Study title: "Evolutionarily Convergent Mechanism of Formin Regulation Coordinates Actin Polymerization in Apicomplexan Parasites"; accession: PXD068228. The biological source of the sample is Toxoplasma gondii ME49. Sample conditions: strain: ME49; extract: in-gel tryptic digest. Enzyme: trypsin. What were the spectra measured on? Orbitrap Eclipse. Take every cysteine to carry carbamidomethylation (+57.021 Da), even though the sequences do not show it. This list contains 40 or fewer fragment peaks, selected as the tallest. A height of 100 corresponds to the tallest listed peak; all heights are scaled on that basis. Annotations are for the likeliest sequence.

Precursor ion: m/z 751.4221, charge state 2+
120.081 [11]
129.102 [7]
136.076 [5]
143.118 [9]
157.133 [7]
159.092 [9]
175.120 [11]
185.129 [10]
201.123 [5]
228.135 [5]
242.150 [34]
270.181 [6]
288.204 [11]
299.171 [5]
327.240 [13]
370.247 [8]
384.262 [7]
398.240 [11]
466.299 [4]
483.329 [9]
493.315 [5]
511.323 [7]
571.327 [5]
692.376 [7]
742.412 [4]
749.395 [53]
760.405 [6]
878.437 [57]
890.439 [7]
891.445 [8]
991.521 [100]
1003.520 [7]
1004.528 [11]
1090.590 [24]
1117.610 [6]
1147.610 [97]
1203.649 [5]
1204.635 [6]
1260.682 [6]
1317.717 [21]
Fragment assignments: y_1 at 175.120 | y_2 at 288.204 | y_5 at 692.376 | y_6 at 749.395 | y_7 at 878.437 | y_8 at 991.521 | y_9 at 1090.590 | y_10 at 1147.610 | y_12 at 1317.717 | b_2 at 185.129 | b_3 at 242.150 | b_6 at 511.323 | b_6-H2O at 493.315 | a_2 at 157.133 | a_6 at 483.329 | prec-H2O 2+ at 742.412 | internal GLG at 228.135 | internal LGV at 270.181 | internal AGLG at 299.171 | F immonium at 120.081
Candidate: LAGLGVLEGFQELR, near certain
Matched intensity: 77%; Protein: Transmembrane protein (TGME49_223600, S8EU05); Residues: 191-204